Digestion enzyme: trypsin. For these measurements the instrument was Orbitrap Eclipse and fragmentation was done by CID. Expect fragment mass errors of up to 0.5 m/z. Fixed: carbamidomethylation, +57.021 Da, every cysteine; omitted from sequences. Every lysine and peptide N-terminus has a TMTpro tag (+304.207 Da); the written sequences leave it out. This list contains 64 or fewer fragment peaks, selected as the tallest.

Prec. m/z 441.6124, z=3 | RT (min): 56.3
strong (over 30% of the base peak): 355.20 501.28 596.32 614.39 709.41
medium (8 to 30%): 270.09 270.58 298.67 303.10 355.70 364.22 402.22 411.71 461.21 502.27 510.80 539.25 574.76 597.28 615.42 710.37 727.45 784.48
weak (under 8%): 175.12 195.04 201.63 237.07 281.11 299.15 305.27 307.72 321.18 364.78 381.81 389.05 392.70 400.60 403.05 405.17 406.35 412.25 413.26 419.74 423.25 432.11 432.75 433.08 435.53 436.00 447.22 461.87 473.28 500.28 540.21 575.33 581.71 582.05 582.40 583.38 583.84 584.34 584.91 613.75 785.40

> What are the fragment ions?
175.12 -> y1, 303.10 -> y2, 539.25 -> y4, 270.09 -> y4^2, 596.32 -> y5, 298.67 -> y5^2, 709.41 -> y6, 355.20 -> y6^2, 411.71 -> y7^2, 501.28 -> b2, 614.39 -> b3, 727.45 -> b4, 364.22 -> b4^2, 784.48 -> b5, 392.70 -> b5^2, 510.80 -> b7^2, 574.76 -> b8^2, 473.28 -> a2, 402.22 -> y3 or b1, 461.21 -> y8^2 or b6^2, 502.27 -> b2+i, 540.21 -> y4+i, 597.28 -> y5+i, 615.42 -> b3+i, 710.37 -> y6+i, 785.40 -> b5+i

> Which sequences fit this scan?
PVILGHVQR
Posterior probability: 99%

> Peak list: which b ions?
b2, b3, b4, b5, b7 and b8.

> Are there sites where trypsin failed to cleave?
None present.

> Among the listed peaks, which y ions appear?
y1, y2, y4, y5, y6 and y7.

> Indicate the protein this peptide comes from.
ATP-dependent 6-phosphofructokinase (pfkA, A0A291QFJ3), residues 267 to 275.